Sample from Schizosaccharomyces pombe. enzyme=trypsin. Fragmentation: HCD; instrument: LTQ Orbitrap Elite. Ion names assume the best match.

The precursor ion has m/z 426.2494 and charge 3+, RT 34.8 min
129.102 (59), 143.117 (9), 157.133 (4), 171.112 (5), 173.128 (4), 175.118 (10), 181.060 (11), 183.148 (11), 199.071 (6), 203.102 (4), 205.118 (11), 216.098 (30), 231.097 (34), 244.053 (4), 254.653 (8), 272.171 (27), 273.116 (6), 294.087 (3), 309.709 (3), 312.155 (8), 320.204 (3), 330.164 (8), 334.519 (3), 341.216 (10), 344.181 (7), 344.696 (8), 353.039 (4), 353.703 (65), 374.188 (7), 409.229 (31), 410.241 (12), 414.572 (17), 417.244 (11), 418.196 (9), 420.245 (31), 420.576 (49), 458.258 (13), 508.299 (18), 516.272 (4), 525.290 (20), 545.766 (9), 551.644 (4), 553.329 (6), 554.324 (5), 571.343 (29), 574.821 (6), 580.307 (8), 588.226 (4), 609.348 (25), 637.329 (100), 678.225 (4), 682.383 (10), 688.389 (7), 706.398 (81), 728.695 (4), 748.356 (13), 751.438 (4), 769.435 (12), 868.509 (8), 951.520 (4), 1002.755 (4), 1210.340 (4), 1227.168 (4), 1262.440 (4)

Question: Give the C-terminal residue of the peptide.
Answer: R (arginine).

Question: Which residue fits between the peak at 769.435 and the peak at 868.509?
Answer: The distance between the peaks is 99.074, which fits the residue mass of valine (V), 99.068.

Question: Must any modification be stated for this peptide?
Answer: No, none to report.

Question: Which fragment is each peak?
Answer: y1 +R at 175.118 | y2 +P at 272.171 | y3 +H at 409.229 | y3++ at 205.118 | y4 +V at 508.299 | y4++ at 254.653 | y5 +T at 609.348 | y6 +P at 706.398 | y6++ at 353.703 | y7++ +I at 410.241 | y9++ +TE at 525.290 | y10++ +V at 574.821 | b4 at 458.258 | b5 +I at 571.343 | b7 +PT at 769.435 | b8 +V at 868.509 | y6-H2O at 688.389 | y6-H2O++ at 344.696 | b5-H2O at 553.329 | b5-NH3 at 554.324 | b7-H2O at 751.438 | parent-H2O+++ at 420.245 | parent-NH3+++ at 420.576 | internal TE-CO at 203.102 | internal TE at 231.097 | internal VTE-H2O at 312.155 | internal VTE at 330.164 | internal TEI at 344.181

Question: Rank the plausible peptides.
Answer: {"KVTEIPTVHPR": 0.99}

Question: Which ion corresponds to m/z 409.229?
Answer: The peak at m/z 409.229 is y3: the last 3 residues (HPR), charge 1+.

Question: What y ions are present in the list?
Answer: y1, y2, y3, y4, y5, y6, y7, y9 and y10.